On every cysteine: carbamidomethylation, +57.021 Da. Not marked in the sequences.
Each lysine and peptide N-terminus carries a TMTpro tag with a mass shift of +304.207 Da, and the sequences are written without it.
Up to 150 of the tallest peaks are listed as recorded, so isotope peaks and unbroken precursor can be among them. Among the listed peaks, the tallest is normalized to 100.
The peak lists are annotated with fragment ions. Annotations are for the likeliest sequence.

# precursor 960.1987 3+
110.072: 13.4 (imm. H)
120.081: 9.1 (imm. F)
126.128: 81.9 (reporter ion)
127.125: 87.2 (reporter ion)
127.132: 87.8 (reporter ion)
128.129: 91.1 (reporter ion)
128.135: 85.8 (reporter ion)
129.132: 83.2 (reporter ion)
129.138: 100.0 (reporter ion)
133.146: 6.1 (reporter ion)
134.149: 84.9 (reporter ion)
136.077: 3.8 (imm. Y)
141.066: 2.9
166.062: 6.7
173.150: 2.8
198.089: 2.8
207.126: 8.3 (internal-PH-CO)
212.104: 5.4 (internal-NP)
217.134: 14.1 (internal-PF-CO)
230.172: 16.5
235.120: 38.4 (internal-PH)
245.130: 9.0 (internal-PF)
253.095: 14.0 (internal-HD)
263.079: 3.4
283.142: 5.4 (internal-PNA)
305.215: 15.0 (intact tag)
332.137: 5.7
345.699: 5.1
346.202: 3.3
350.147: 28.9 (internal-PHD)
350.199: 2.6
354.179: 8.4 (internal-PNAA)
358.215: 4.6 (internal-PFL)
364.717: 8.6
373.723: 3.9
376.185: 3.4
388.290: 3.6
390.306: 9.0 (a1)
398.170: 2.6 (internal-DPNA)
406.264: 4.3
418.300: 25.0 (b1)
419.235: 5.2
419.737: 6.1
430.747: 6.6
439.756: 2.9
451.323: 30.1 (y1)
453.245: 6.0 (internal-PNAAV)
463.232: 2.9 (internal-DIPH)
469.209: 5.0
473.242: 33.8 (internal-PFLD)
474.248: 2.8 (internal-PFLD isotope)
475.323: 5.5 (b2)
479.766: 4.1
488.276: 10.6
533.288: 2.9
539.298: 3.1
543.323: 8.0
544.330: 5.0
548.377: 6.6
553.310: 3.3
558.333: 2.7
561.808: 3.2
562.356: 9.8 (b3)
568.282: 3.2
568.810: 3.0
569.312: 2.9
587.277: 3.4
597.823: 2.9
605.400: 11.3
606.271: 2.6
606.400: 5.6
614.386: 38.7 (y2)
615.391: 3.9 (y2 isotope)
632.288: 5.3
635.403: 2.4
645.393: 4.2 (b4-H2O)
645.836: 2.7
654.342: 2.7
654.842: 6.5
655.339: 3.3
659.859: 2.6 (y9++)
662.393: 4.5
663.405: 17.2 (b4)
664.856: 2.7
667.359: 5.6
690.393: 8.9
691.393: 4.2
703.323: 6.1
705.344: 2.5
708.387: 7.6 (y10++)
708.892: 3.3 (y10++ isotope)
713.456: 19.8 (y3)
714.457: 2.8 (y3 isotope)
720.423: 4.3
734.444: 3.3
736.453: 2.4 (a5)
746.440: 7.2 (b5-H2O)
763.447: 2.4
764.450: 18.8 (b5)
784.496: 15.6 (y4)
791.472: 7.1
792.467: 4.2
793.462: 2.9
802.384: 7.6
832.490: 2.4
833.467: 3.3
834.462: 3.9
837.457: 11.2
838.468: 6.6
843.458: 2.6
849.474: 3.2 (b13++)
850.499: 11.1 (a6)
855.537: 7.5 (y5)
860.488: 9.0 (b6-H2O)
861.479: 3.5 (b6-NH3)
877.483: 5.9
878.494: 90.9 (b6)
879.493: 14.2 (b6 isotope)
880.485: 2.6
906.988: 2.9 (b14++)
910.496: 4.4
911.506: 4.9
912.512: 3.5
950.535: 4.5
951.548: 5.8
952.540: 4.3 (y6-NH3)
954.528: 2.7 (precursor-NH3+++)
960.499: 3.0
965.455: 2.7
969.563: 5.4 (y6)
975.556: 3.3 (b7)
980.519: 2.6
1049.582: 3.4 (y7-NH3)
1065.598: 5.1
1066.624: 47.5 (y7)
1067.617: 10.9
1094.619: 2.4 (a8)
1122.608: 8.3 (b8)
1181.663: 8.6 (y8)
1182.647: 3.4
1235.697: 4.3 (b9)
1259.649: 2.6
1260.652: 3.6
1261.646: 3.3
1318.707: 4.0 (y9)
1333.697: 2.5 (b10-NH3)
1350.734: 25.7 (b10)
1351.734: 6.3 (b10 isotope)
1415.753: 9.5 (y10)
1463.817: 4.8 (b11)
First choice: IGSTTNPFLDIPHDPNAAVYK, confident, 99%
Precursor mass error: +7.7 ppm
Backbone bonds with an ion: 20 of 20
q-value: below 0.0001
Taxon: Mus musculus
Neutral mass: 2877.574 Da
Order taken from the database: none

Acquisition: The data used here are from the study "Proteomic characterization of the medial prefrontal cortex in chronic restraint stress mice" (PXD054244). Organism(s): Mus musculus. Sample details: material: medial prefrontal cortex. The enzyme used for digestion was trypsin. Acquisition instrument: Orbitrap Fusion Lumos.